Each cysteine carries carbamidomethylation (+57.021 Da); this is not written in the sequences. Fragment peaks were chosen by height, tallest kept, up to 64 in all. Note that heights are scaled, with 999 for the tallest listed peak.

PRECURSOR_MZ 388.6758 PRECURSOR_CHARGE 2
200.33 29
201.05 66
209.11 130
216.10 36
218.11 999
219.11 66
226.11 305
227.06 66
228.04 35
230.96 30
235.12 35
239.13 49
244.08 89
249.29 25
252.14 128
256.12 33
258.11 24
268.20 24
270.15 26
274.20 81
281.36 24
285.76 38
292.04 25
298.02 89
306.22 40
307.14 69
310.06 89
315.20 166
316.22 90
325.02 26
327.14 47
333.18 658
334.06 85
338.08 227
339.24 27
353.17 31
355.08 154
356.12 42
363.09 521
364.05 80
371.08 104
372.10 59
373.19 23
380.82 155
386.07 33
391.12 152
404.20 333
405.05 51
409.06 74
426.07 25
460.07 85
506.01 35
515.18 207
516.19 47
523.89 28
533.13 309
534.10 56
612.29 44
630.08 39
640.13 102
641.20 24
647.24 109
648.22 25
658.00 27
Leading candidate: ENEADAK
ID confidence: very high
Lower-ranked matches: none
Mass error: +2.9 ppm
Share of listed intensity explained: 52%
Bonds covered: 5 of 6
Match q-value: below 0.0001
Source protein: Trigger factor (tig, P80698)
Organism: Bacillus subtilis
Observed mass: 775.337 Da
Order taken from the database: A6-K7
Identified fragments: 201.05 = y2-NH3; 216.10 = a2; 218.11 = y2; 226.11 = b2-H2O; 244.08 = b2; 315.20 = y3-H2O or y6-H2O^2; 333.18 = y3; 355.08 = b3-H2O; 404.20 = y4; 405.05 = y4 iso1; 515.18 = y5-H2O; 533.13 = y5; 534.10 = y5 iso1; 612.29 = b6-H2O; 647.24 = y6; 648.22 = y6 iso1

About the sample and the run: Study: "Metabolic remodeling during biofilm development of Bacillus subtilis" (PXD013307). Organism of origin: Bacillus subtilis subsp. subtilis NCIB 3610 = ATCC 6051 = DSM 10. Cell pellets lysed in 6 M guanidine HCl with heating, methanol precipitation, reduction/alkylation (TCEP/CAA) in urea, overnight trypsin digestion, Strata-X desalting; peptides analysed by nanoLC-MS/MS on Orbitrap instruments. Sample conditions: strain: NCIB 3610; material: pellicle biofilm cells; time: 28 h. Enzyme: trypsin. Fragmented by HCD. Fragment tolerance: 0.5 m/z.